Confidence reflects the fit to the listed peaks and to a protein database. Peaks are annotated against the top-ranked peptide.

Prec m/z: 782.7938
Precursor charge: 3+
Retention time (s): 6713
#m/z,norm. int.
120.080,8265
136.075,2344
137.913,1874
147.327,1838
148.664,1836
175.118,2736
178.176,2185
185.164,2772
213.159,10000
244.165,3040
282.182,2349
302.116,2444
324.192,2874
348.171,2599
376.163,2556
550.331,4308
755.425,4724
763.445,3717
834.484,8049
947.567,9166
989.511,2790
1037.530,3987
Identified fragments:
| m/z | ion |
|---|---|
| 175.118 | y1 |
| 550.331 | y4 |
| 763.445 | y6 |
| 834.484 | y7 |
| 947.567 | y8 |
| 213.159 | b2 |
| 185.164 | a2 |
| 120.080 | F immonium |
| 136.075 | Y immonium |
Shortlist:
- LVVPSIVNAFM[Oxidation]LVLANVVLYR (highly likely)
Modifications: oxidation on M11
Molecular formula: C111H184N26O27S
Error: +2.2 ppm
Share of listed intensity explained: 59%
Backbone bonds with an ion: 6 of 20
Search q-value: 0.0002
Taxon: Toxoplasma gondii
Stretches of unproven order: L1-V2, V3-V13, N16-V17, V18-Y20

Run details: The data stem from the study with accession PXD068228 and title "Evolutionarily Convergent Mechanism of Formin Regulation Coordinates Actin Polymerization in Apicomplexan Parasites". The biological material was derived from Toxoplasma gondii ME49. Recorded for this sample: strain: ME49; extract: in-gel tryptic digest. Proteins were proteolysed with trypsin. Instrument = Orbitrap Eclipse.